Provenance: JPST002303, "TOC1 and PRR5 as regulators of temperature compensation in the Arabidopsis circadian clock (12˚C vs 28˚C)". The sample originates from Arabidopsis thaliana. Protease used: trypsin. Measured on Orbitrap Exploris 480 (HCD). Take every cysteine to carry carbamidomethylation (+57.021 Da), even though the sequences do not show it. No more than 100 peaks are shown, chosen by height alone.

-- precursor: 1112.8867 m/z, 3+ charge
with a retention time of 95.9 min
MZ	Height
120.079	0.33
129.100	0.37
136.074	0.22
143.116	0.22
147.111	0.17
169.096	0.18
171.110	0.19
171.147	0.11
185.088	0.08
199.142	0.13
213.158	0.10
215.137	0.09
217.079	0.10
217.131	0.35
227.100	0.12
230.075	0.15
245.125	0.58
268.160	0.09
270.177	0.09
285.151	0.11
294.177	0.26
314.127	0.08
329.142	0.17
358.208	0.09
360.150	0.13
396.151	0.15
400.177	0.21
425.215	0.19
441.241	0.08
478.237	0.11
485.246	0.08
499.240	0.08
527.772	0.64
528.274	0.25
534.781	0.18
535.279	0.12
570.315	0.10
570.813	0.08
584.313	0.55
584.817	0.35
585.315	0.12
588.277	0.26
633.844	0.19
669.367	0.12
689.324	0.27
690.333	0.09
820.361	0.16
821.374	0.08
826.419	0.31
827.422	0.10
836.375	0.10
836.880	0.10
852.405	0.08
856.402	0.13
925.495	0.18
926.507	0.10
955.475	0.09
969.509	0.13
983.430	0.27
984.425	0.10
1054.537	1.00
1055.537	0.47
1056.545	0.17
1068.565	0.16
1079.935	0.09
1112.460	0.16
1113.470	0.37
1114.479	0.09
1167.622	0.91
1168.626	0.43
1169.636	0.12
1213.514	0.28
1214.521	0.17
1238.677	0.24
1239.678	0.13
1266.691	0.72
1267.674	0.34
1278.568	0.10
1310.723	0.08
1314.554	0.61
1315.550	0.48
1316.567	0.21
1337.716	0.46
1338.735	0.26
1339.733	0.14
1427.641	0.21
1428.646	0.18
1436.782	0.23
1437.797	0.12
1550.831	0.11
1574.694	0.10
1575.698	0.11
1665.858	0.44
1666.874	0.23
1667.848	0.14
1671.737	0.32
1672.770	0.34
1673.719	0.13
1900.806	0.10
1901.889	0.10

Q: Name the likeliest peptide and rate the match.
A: VVLQRDDVELVAVNDPFITTEYMTYMFK (confidence 99%)

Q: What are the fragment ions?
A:
imm F: 120.079
y1-H2O: 129.100
imm Y: 136.074
int. VA-CO: 143.116
y1: 147.111
int. VA: 171.110
a2: 171.147
b2: 199.142
int. VL: 213.158
int. IT: 215.137
int. PF-CO: 217.131
int. ND: 230.075
int. PF: 245.125
int. VAV: 270.177
int. AVN: 285.151
y2: 294.177
int. VND: 329.142
int. PFI: 358.208
int. DPF: 360.150
int. YMT: 396.151
int. AVND: 400.177
y3: 425.215
b9 2+: 527.772
b9 2+ isotope: 528.274
b10 2+: 584.313
b10 2+ isotope: 584.817
b10 2+ 2nd isotope: 585.315
y4: 588.277
b11 2+: 633.844
b12 2+: 669.367
y5: 689.324
y5 isotope: 690.333
y6: 820.361
b7: 826.419
b7 isotope: 827.422
y13 2+: 836.375
y13 2+ isotope: 836.880
b8: 925.495
y7: 983.430
y7 isotope: 984.425
b9: 1054.537
b9 isotope: 1055.537
b9 2nd isotope: 1056.545
b10: 1167.622
b10 isotope: 1168.626
b10 2nd isotope: 1169.636
y9: 1213.514
y9 isotope: 1214.521
b11: 1266.691
y10: 1314.554
y10 isotope: 1315.550
b12: 1337.716
y11: 1427.641
y11 isotope: 1428.646
b13: 1436.782
b13 isotope: 1437.797
b14: 1550.831
y12: 1574.694
y12 isotope: 1575.698
b15: 1665.858
b15 isotope: 1666.874
y13: 1671.737
y15: 1900.806

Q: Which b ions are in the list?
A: b2, b7, b8, b9, b10, b11, b12, b13, b14 and b15.

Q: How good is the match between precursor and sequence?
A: Compared with the calculated m/z (1112.8892), the error amounts to -2.3 ppm.

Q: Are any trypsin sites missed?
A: No cut occurred after R5, so the count is 1.

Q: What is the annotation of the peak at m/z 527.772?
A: Ion: b9 2+. m/z: 527.772. Corresponds to the first 9 residues (VVLQRDDVE), charge 2+.